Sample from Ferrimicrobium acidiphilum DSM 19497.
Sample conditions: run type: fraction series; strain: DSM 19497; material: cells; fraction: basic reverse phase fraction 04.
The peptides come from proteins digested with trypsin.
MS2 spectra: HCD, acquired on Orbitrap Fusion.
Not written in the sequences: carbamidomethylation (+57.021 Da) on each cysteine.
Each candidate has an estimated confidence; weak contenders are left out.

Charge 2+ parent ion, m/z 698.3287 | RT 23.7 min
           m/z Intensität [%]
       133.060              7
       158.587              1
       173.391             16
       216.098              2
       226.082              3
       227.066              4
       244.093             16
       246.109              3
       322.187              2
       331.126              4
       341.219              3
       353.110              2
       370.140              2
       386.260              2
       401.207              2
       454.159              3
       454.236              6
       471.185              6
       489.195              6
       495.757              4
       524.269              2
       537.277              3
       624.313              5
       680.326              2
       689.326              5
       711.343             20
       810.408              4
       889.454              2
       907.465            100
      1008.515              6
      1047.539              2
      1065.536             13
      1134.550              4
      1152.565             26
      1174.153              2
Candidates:
#1 DQSGTPVSSSQFR [high]
Chemical formula: C57H90N18O23; Precursor error: +0.2 ppm; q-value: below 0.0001; Protein: AhpC/TSA family protein (FEAC_19460, A0A0D8FT96); Residues: 430-442; Measured neutral mass: 1394.643 Da; Specificity: one end was not made by the enzyme; Order not fixed by the main ion series: D1-Q2, S10-Q11, F12-R13
Marked peaks:
216.10  a2
226.08  b2-H2O
227.07  b2-NH3
244.09  b2
246.11  internal SGT
322.19  y2
331.13  b3
370.14  b4-H2O
454.24  y8^2+
471.19  b5-H2O
489.20  b5
495.76  y9-H2O^2+
524.27  y10-H2O^2+
537.28  y4
624.31  y5
689.33  precursor-H2O^2+
711.34  y6
810.41  y7
889.45  y8-H2O
907.47  y8
1008.52  y9
1065.54  y10
1134.55  y11-H2O
1152.57  y11